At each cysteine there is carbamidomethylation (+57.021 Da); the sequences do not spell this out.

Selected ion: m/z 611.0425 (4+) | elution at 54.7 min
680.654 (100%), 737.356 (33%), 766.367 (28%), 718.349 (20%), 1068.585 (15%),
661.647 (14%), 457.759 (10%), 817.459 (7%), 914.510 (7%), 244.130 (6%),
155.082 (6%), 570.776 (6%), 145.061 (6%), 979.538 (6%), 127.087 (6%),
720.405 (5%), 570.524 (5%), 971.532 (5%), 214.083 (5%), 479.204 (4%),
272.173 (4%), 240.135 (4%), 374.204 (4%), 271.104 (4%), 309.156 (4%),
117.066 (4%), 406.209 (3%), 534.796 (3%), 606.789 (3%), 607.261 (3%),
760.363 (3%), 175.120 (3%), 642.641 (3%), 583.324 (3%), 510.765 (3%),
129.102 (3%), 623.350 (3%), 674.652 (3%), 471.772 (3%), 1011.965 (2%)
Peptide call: GSSGLGGGSSRTSCRLSGGLGAGSCR
Confidence: 90%
Modified residues: only the fixed ones
Molecular formula: C92H161N37O37S2
Mass error: +4.6 ppm
Taxon: Homo sapiens
Stretches of unproven order: G1-S2, G8-L20, G21-A22, G23-C25
Matched peaks:
ion	m/z
a2+	117.066
b2+	145.061
y1+	175.120
b3-H2O+	214.083
b4-H2O+	271.104
y4+	479.204
p-NH3++++	606.789
y6+	607.261
y19+++	642.641
y20+++	661.647
y21+++	680.654
y22+++	718.349
y23+++	737.356
y24+++	766.367
y21-NH3++	1011.965

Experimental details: The sample was taken from Homo sapiens. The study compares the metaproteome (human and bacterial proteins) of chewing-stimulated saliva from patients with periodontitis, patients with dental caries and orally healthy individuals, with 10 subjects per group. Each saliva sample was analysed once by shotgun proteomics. Experimental condition: material: stimulated saliva; extract: LysC and trypsin digest; method: nano-LC C18 reversed phase, Q Exactive HF, top12 DDA HCD. Peptides were generated by digestion with trypsin. MS2 fragmentation method: HCD.